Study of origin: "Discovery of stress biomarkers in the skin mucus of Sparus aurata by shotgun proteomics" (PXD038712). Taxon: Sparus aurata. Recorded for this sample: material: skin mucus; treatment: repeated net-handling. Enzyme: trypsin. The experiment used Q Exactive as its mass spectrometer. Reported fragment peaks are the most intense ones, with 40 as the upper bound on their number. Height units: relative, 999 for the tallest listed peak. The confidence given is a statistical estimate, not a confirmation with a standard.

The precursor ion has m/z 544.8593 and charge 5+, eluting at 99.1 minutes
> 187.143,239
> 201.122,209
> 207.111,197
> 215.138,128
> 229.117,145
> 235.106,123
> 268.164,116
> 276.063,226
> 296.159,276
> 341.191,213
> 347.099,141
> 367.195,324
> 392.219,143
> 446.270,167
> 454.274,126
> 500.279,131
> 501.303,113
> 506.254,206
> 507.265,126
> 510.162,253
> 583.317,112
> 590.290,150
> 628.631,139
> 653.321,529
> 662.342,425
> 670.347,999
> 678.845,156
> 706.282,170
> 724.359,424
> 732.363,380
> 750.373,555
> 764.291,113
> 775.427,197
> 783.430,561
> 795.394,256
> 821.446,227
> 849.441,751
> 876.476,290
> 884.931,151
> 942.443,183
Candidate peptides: {"YAC(cam)DLTLDSDTAHHMLTLSEGNKK": 0.90}
Monoisotopic mass: 2719.2582 Da
Bonds covered: 8 of 23
Order not fixed by the main ion series: Y1-A2, C3-D4, L5-L7, S9-L16, S19-E20, G21-K24
Matched peaks:
> 187.143,239 (none)
> 201.122,209 (none)
> 207.111,197 (a2)
> 215.138,128 (none)
> 229.117,145 (none)
> 235.106,123 (b2)
> 268.164,116 (none)
> 276.063,226 (none)
> 296.159,276 (none)
> 341.191,213 (none)
> 347.099,141 (internal AC(cam)D)
> 367.195,324 (none)
> 392.219,143 (none)
> 446.270,167 (y4)
> 454.274,126 (none)
> 500.279,131 (none)
> 501.303,113 (none)
> 506.254,206 (none)
> 507.265,126 (none)
> 510.162,253 (b4)
> 583.317,112 (none)
> 590.290,150 (y16^3)
> 628.631,139 (y17^3)
> 653.321,529 (none)
> 662.342,425 (y6)
> 670.347,999 (none)
> 678.845,156 (none)
> 706.282,170 (b6-H2O)
> 724.359,424 (none)
> 732.363,380 (none)
> 750.373,555 (none)
> 764.291,113 (none)
> 775.427,197 (y7)
> 783.430,561 (none)
> 795.394,256 (none)
> 821.446,227 (none)
> 849.441,751 (none)
> 876.476,290 (y8)
> 884.931,151 (y16^2)
> 942.443,183 (y17^2)